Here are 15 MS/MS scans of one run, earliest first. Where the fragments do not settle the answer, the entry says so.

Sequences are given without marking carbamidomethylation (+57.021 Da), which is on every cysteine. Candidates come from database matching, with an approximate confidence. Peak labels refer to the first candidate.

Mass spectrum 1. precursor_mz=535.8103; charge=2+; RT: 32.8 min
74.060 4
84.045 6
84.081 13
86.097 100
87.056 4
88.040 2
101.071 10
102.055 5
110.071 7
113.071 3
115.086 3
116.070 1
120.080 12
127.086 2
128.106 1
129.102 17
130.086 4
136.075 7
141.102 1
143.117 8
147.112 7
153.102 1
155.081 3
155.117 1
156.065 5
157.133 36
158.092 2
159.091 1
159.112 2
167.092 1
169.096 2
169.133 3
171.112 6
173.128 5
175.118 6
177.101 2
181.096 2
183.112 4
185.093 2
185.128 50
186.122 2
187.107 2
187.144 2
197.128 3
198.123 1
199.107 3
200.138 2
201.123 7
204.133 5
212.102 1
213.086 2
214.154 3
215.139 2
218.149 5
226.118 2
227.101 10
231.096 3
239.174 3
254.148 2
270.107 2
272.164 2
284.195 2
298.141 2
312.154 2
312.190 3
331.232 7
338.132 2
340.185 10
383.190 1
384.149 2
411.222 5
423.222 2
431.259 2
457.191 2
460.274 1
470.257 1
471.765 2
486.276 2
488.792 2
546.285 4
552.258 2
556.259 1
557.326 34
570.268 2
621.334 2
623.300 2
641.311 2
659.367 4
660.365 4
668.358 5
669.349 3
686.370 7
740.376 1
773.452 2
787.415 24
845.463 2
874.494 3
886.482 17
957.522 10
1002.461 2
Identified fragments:
immonium T	74.06
immonium E-H2O	84.05
immonium K-NH3	84.08
immonium L/I	86.10
immonium E	102.06
y1-H2O	129.10
y1-NH3	130.09
internal AV-CO	143.12
y1	147.11
a2	157.13
internal AV	171.11
b2	185.13
internal EP-CO	199.11
y2-H2O	200.14
y2-NH3	201.12
internal TE-H2O	213.09
y2	218.15
internal EP	227.10
internal TE	231.10
b3	284.20
y3	331.23
internal PEI	340.19
internal PEIA	411.22
internal TEPE	457.19
y4	460.27
y9-H2O 2+	470.26
y5	557.33
y6-H2O	668.36
y6	686.37
b7	740.38
y7	787.42
y8	886.48
y9	957.52
Leading candidate: IAVTEPEIAK - 0.99

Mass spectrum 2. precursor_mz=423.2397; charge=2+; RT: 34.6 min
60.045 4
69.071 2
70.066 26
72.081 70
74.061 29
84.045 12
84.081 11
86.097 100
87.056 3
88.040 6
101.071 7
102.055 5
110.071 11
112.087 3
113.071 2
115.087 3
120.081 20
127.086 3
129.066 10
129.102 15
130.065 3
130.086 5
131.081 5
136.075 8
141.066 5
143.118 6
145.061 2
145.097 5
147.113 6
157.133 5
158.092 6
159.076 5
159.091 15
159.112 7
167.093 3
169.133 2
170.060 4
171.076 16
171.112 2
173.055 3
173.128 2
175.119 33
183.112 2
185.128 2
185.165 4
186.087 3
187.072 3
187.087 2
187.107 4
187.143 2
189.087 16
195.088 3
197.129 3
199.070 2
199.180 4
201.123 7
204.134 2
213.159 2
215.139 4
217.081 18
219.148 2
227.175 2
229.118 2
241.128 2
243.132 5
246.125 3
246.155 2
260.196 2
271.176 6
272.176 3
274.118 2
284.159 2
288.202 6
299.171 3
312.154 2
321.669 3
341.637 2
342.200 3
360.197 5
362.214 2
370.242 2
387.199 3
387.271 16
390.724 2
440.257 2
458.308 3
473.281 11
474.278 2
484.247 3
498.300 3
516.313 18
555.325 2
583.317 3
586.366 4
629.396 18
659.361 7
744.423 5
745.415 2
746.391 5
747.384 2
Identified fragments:
immonium V	72.08
a1	74.06
immonium E-H2O	84.05
immonium L/I	86.10
immonium D	88.04
immonium E	102.06
immonium R-NH3	112.09
y1-NH3	158.09
y1	175.12
internal VL-CO	185.17
a2	189.09
b2-H2O	199.07
internal DL-CO	201.12
internal VL	213.16
internal LE-CO	215.14
b2	217.08
internal DL	229.12
internal LE	243.13
y2-NH3	271.18
y2	288.20
b3-H2O	312.15
internal LEV	342.20
y3-NH3	370.24
y3	387.27
y4-H2O	498.30
y4	516.31
y5	629.40
y6	744.42
Leading candidate: TDLEVLR - 0.99

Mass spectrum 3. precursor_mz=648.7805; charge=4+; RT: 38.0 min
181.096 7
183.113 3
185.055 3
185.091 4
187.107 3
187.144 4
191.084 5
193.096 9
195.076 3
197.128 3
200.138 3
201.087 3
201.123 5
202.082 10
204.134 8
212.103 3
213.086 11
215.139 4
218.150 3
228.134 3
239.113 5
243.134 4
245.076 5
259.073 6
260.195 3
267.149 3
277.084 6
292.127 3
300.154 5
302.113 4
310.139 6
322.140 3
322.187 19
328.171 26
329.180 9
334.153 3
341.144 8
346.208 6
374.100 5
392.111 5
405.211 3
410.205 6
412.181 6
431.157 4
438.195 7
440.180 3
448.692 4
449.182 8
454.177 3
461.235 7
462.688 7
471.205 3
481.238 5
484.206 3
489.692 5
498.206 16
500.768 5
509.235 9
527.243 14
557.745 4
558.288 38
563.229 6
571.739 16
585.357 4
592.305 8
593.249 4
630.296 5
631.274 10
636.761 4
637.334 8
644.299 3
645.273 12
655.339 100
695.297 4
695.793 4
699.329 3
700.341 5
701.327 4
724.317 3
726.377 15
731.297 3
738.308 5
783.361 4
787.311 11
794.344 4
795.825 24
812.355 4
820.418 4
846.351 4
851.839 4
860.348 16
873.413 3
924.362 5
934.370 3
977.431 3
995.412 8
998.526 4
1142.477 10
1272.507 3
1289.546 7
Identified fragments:
b2-NH3	185.06
internal PD-CO	185.09
y2-H2O	200.14
y2-NH3	201.12
b2	202.08
internal PD	213.09
y2	218.15
internal DE	245.08
internal EM[+15.9949]-H2O	259.07
internal EM[+15.9949]	277.08
internal WD	302.11
internal PPD	310.14
y6 2+	328.17
y3-NH3	329.18
internal FW	334.15
internal PDQ	341.14
y3	346.21
internal DEM[+15.9949]-H2O	374.10
internal DEM[+15.9949]	392.11
internal PDQA	412.18
internal WDE	431.16
internal PPDQ	438.20
internal FWD	449.18
b9-NH3 2+	454.18
y4	461.24
b9 2+	462.69
b10-NH3 2+	489.69
b10 2+	498.21
internal PPDQA	509.24
y5	558.29
b11-NH3 2+	563.23
b11 2+	571.74
b12-NH3 2+	636.76
y6-H2O	637.33
b12 2+	645.27
y6	655.34
y7	726.38
b13 2+	738.31
b8	787.31
b14 2+	795.83
b15-NH3 2+	851.84
b15 2+	860.35
y8	873.41
b9	924.36
b10	995.41
b11	1142.48
b12-NH3	1272.51
b12	1289.55
Leading candidate: NSGGGHYNHAFFWDEM[+15.9949]APPDQAK - 0.99

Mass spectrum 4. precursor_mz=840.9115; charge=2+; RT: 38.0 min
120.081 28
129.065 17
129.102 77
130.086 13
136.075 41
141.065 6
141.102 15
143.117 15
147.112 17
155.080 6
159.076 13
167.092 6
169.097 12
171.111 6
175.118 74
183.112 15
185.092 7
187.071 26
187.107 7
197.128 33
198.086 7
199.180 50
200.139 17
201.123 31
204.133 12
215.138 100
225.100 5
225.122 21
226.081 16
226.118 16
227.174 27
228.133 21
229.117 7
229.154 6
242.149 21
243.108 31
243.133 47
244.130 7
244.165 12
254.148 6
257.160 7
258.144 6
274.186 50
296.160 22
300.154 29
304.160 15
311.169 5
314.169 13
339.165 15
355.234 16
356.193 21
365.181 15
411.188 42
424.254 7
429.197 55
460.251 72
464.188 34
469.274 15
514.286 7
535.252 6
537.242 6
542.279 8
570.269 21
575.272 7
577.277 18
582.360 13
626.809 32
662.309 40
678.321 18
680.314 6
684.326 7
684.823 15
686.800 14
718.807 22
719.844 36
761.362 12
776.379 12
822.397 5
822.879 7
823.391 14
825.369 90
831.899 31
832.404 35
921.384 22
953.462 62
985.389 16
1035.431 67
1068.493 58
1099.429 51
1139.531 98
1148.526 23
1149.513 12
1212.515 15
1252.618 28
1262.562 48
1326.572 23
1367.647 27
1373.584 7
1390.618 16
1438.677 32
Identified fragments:
immonium Y	136.08
internal AD-CO	159.08
y1	175.12
internal AD	187.07
internal DI-CO	201.12
a2	215.14
b2-H2O	225.12
internal DI	229.12
b2	243.13
internal DK	244.13
y2-NH3	257.16
y2	274.19
b3-H2O	296.16
internal IAD	300.15
b3	314.17
b4-H2O	411.19
b4	429.20
y4	460.25
a5	514.29
b5	542.28
y10 2+	570.27
y5	575.27
y11 2+	626.81
y6	662.31
y12 2+	684.33
y13 2+	719.84
y14 2+	776.38
y7	825.37
parent-H2O 2+	831.90
parent-NH3 2+	832.40
y8	953.46
y9	1068.49
y10	1139.53
y11	1252.62
y12	1367.65
y13	1438.68
Leading candidate: EIADIADKYSDGEVR - 0.99

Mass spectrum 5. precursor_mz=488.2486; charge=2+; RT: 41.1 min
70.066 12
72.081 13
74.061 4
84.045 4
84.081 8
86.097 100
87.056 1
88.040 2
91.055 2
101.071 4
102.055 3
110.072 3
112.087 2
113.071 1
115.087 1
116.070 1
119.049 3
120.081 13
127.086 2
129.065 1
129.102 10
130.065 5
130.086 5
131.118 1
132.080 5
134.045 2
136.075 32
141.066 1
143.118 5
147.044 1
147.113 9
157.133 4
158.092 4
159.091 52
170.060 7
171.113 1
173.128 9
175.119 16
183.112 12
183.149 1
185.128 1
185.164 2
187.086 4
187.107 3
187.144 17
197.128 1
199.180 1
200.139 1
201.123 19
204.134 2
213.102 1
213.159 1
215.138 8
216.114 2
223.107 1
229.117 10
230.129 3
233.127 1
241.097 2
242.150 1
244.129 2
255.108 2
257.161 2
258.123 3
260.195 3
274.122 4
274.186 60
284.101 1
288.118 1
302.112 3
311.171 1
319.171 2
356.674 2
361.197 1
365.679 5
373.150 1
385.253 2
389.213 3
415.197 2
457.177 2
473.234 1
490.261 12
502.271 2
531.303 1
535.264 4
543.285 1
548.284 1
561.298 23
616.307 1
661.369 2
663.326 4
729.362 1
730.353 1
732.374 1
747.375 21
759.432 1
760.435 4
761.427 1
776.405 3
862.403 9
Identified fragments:
immonium V	72.08
immonium T	74.06
immonium L/I	86.10
immonium D	88.04
immonium R-NH3	112.09
y1-NH3	158.09
immonium W	159.09
y1	175.12
a2	201.12
b2	229.12
internal WA-CO	230.13
y2-NH3	257.16
internal WA	258.12
y2	274.19
internal ATD	288.12
internal DW	302.11
y6-NH3 2+	365.68
internal DWA	373.15
y3	389.21
b3	415.20
y4-NH3	473.23
y4	490.26
y5-H2O	543.29
y5	561.30
y6-H2O	729.36
y6-NH3	730.35
y6	747.38
y7	862.40
Leading candidate: LDWATDVR - 0.99

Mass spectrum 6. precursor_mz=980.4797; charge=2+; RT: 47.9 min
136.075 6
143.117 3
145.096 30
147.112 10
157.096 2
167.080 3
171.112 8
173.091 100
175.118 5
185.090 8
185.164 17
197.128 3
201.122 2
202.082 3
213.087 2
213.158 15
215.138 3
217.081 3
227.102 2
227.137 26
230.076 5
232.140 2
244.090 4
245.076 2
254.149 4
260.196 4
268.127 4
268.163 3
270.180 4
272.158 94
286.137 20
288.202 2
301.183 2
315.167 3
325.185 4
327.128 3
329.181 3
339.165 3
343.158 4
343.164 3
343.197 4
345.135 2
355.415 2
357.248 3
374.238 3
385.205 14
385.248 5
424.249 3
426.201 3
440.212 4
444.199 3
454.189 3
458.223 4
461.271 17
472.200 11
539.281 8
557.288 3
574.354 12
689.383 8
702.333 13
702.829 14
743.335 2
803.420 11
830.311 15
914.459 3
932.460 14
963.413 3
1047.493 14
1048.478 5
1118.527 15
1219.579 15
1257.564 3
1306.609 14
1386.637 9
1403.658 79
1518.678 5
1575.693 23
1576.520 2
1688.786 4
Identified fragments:
internal AV-CO	143.12
a2	145.10
y1	147.11
internal PS-CO	157.10
internal PS-H2O	167.08
internal AV	171.11
b2	173.09
internal PS	185.09
internal VL-CO	185.16
internal LS	201.12
internal SN	202.08
internal DP	213.09
internal VL	213.16
internal DE-CO	217.08
internal ND	230.08
internal EN	244.09
internal DE	245.08
b3-H2O	254.15
y2	260.20
internal VLG	270.18
b3	272.16
internal LGD	286.14
internal LSN	315.17
internal NDL	343.16
a4	357.25
y3	374.24
internal VLGD	385.21
b4	385.25
b5-H2O	424.25
y4	461.27
internal ENDL	472.20
b6-H2O	539.28
b6	557.29
y5	574.35
y6	689.38
y13 2+	702.33
y13 2+ M+1	702.83
y7	803.42
y8-H2O	914.46
y8	932.46
y9	1047.49
y10	1118.53
y11	1219.58
y12	1306.61
y13-NH3	1386.64
y13	1403.66
y14	1518.68
y15	1575.69
y16	1688.79
Leading candidate: TAVLGDPSTADENDLSNLK - 0.99

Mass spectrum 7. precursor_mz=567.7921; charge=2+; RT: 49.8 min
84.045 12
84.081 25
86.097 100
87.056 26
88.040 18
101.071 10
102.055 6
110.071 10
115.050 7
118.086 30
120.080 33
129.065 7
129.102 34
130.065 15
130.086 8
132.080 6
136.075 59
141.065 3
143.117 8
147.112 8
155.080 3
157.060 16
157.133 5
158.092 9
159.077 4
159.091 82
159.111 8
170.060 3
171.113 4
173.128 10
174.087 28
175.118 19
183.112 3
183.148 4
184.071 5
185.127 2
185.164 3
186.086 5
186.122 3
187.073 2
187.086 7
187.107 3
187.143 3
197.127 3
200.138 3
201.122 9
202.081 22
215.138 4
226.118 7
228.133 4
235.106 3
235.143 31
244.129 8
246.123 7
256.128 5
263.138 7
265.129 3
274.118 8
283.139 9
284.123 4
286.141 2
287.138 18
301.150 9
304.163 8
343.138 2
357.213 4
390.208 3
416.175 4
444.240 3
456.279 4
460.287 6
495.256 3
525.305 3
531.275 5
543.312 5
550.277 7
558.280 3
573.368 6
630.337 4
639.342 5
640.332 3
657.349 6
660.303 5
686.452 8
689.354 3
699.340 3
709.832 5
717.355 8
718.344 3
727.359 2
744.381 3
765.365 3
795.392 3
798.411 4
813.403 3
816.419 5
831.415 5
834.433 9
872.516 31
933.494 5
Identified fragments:
immonium K-NH3	84.08
immonium L/I	86.10
a1	87.06
immonium D	88.04
y1	118.09
immonium W	159.09
a2	174.09
b2-H2O	184.07
b2	202.08
b3-H2O	283.14
b3-NH3	284.12
b3	301.15
y2	304.16
internal DKL	357.21
b4	416.18
internal DKLS	444.24
internal VDKL	456.28
b6-H2O	639.34
b6-NH3	640.33
b6	657.35
b7-NH3	727.36
b7	744.38
b8-H2O	813.40
y7-H2O	816.42
b8	831.42
y7	834.43
y8	933.49
Leading candidate: NSVDKLSSWV - 0.99

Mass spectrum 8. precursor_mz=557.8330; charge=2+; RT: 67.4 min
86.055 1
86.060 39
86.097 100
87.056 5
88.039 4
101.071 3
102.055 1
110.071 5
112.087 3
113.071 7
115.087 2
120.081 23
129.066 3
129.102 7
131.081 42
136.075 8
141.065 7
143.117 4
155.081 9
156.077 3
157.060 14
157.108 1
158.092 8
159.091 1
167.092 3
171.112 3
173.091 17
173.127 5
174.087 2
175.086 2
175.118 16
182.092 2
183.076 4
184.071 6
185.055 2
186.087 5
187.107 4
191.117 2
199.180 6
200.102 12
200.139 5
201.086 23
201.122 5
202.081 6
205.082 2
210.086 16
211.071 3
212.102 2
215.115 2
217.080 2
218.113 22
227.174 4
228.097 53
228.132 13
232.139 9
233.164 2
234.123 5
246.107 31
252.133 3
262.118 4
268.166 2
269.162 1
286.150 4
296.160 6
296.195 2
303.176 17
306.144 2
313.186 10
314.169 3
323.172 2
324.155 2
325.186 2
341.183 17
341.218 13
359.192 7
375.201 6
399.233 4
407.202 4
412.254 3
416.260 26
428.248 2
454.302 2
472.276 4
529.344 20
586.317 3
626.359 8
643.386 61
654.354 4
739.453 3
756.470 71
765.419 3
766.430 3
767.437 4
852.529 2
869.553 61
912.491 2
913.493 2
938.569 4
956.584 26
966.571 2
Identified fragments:
immonium L/I	86.10
immonium Q	101.07
immonium E	102.06
immonium R-NH3	112.09
a2	143.12
y1-H2O	157.11
y1-NH3	158.09
b2	171.11
y1	175.12
y2-NH3	286.15
y2	303.18
y3-NH3	399.23
y3	416.26
y4	529.34
b6	586.32
Leading candidate: AVKASEILQR - 0.95

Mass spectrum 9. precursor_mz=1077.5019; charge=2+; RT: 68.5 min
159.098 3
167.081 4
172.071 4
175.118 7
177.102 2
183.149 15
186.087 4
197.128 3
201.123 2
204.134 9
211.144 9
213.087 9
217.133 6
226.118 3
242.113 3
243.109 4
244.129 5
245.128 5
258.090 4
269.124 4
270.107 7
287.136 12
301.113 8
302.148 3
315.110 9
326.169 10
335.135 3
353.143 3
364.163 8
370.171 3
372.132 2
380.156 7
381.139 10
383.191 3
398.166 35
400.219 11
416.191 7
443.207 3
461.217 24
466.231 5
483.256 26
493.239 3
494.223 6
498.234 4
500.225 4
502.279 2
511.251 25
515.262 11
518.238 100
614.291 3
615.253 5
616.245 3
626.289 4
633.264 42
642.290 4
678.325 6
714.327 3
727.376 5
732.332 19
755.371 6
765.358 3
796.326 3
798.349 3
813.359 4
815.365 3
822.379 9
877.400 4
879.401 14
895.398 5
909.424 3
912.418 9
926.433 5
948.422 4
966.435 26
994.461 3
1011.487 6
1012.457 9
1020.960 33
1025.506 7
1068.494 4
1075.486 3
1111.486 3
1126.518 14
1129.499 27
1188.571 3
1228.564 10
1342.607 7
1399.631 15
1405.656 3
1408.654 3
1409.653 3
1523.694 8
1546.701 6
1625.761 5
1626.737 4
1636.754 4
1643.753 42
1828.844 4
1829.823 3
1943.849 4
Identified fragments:
internal GN	172.07
a2	183.15
internal GQ	186.09
y2	204.13
b2	211.14
internal PD	213.09
internal PF-CO	217.13
internal QP	226.12
internal PF	245.13
internal PC	258.09
internal PDG	270.11
internal DGQ	301.11
internal PFG	302.15
internal GPC	315.11
b3	326.17
y3	364.16
internal GPCG	372.13
b4	383.19
internal PDGQ	398.17
internal PFGN	416.19
y4-H2O	443.21
y4	461.22
a5	483.26
b5-H2O	493.24
b5-NH3	494.22
b5	511.25
internal PFGNV	515.26
y5	518.24
y6-H2O	615.25
y6-NH3	616.25
y6	633.26
internal PDGQPF	642.29
internal PFGNVY	678.33
y7-H2O	714.33
a7	727.38
y7	732.33
b7	755.37
y15 2+	822.38
y16-H2O 2+	877.40
y8	879.40
b9	926.43
y9-H2O	948.42
y9	966.44
y19-NH3 2+	1012.46
y19 2+	1020.96
b10	1025.51
parent-H2O 2+	1068.49
y10-H2O	1111.49
y10	1129.50
b11	1188.57
y11	1228.56
y12	1342.61
y13	1399.63
b13-NH3	1405.66
y14	1546.70
y15-NH3	1626.74
b15	1636.75
y15	1643.75
y17	1828.84
y18	1943.85
Leading candidate: LPDGQPFGNVYSFVDGPCGK - 0.99

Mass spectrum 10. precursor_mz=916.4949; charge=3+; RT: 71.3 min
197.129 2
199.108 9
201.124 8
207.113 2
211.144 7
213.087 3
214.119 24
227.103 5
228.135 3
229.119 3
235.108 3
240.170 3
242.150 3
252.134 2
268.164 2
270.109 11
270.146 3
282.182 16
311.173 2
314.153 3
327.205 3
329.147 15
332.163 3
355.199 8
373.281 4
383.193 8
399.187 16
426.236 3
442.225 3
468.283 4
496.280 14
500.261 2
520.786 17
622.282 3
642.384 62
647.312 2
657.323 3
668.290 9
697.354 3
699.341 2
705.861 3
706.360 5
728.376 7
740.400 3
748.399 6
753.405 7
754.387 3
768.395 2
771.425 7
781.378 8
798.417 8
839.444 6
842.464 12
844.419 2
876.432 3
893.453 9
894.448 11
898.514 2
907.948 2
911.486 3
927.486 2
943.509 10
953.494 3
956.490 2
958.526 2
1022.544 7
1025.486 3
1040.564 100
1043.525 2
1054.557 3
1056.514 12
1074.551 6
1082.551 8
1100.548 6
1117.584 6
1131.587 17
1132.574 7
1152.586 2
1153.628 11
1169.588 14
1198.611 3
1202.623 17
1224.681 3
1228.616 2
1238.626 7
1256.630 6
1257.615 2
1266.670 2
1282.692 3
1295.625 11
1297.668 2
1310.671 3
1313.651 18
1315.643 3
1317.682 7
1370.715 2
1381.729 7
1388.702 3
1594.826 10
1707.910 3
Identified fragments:
internal PT	199.11
internal LS	201.12
internal PI	211.14
b2	214.12
internal EP	227.10
internal QV	228.14
internal DL	229.12
internal PTA-H2O	252.13
internal GPI	268.16
internal PGD	270.11
internal PTA	270.15
internal PIA	282.18
b3	329.15
internal LSGP	355.20
y3	373.28
internal PGDL	383.19
internal PTAE	399.19
b4	442.23
internal PGDLL	496.28
y10 2+	520.79
y6	642.38
b6	657.32
b13 2+	705.86
y7	771.43
y8	842.46
b8-NH3	876.43
b8	893.45
y9	943.51
y10-H2O	1022.54
y10	1040.56
b9	1056.51
b10	1169.59
y12	1224.68
b11-H2O	1238.63
b11	1256.63
b12	1313.65
b15	1594.83
b16	1707.91
Leading candidate: NVDLSQVHYLSGPIAIPTAEPGDLLK - 0.99

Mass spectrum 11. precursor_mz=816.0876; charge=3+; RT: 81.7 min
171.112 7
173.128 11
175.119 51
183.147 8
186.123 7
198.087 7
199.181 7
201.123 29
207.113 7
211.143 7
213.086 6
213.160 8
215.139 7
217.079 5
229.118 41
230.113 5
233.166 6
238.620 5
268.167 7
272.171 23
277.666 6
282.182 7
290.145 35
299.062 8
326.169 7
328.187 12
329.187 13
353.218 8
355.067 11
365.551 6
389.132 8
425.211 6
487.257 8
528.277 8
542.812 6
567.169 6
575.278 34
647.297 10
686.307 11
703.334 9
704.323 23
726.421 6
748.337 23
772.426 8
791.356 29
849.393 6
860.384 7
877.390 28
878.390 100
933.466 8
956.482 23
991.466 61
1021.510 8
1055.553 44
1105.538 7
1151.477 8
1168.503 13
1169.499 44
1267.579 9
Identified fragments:
internal GI	171.11
internal SI-CO	173.13
y1	175.12
b3-H2O	198.09
internal SI	201.12
internal VI	213.16
internal SE	217.08
internal ID	229.12
y2	290.15
b4	329.19
internal PGVV	353.22
b5-H2O	425.21
y5	575.28
b7-NH3	686.31
b7	703.33
y6	704.32
y7	791.36
y8-H2O	860.38
y8	878.39
b10	956.48
y9	991.47
b11	1055.55
Leading candidate: AGSINPYPGVVISSLLSSEGIDDR - 0.90

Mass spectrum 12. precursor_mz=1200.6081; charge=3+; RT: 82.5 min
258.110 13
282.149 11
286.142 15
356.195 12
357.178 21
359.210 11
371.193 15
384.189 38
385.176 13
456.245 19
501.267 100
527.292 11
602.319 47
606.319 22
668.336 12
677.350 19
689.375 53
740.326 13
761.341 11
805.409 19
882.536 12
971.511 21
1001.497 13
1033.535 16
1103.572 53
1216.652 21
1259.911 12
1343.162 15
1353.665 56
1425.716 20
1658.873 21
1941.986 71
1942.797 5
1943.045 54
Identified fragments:
internal AGE	258.11
internal GEV	286.14
internal QVQ	356.20
internal VAGE	357.18
y4-H2O	501.27
y5	606.32
y6	677.35
y7	805.41
y18 2+	971.51
y10	1103.57
y11	1216.65
y26-NH3 2+	1343.16
y15	1658.87
b20	1941.99
Leading candidate: IVAGEVDTLGDTSTLADPSVVDDLIAQVQASEDKK - 0.60

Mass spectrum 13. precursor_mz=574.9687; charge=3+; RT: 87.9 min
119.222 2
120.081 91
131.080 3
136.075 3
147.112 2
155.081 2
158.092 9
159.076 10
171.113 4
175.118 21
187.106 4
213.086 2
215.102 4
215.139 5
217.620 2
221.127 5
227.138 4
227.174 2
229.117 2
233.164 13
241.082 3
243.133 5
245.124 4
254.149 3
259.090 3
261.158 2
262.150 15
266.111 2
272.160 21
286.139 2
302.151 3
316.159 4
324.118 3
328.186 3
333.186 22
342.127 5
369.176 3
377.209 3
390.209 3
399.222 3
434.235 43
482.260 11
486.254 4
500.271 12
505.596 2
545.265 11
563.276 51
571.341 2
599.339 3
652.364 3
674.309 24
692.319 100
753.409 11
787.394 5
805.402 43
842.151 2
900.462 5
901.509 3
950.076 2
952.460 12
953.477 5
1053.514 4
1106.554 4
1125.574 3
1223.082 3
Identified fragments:
immonium F	120.08
a2	131.08
y1-NH3	158.09
b2	159.08
internal GL	171.11
y1	175.12
internal DV-CO	187.11
internal DV	215.10
internal IE-CO	215.14
y4 2+	217.62
internal LI	227.17
internal ID	229.12
internal FI-CO	233.16
internal EE-H2O	241.08
internal IE	243.13
y2-NH3	245.12
b3-H2O	254.15
internal EE	259.09
internal FI	261.16
y2	262.15
b3	272.16
internal DVA	286.14
y3-NH3	316.16
internal IDV	328.19
y3	333.19
internal GLID	399.22
y4	434.24
b5-H2O	482.26
b5	500.27
y5-H2O	545.27
y5	563.28
a6	571.34
b6	599.34
b7-H2O	652.36
y6-H2O	674.31
y6	692.32
b8-H2O	753.41
y7-H2O	787.39
y7	805.40
y9	1053.51
y10-H2O	1106.55
Leading candidate: TGLIDVATFIEETASR - 0.99

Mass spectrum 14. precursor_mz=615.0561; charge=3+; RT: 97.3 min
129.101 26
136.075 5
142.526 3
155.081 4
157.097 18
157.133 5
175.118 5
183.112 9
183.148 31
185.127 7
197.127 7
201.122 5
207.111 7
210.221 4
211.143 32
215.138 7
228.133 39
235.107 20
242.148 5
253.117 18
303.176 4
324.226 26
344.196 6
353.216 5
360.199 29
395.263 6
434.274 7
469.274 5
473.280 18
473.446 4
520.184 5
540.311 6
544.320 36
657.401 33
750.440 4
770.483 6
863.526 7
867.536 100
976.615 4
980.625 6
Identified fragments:
a2	129.10
b2	157.10
internal AL-CO	157.13
y1	175.12
internal PL-CO	183.15
internal AL	185.13
internal PL	211.14
b3	228.13
internal ALG	242.15
y3	303.18
internal PLL	324.23
internal AAPL	353.22
y4	360.20
internal APLL	395.26
y9 2+	434.27
b6	469.27
y5	473.28
b7	540.31
y6	544.32
y7	657.40
b9	750.44
y8	770.48
b10	863.53
y9	867.54
b11	976.62
y10	980.63
Leading candidate: GVALGAAPLLLPLLALGAGR - 0.99

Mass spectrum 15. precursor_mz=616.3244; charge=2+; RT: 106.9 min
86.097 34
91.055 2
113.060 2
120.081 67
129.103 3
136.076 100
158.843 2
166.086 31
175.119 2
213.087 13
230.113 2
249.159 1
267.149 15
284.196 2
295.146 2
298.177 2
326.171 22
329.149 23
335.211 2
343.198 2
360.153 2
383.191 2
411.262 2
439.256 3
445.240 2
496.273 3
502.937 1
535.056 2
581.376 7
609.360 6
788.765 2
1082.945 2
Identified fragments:
immonium L/I	86.10
immonium F	120.08
immonium Y	136.08
y1	166.09
internal PD	213.09
a2	267.15
internal LLG	284.20
b2	295.15
internal PDL	326.17
y2	329.15
internal FPD	360.15
internal PDLL	439.26
internal PDLLG	496.27
internal PDLLGL	609.36
Leading candidate: FFPDLLGLYF - 0.85

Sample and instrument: The sample was prepared from Phaeodactylum tricornutum. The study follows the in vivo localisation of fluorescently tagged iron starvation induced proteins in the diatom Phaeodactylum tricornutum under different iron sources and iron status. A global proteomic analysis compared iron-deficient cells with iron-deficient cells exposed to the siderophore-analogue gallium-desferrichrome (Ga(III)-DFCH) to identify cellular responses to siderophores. Conditions of this sample: material: cells. Cleavage enzyme: trypsin. Source instrument: Q Exactive Plus.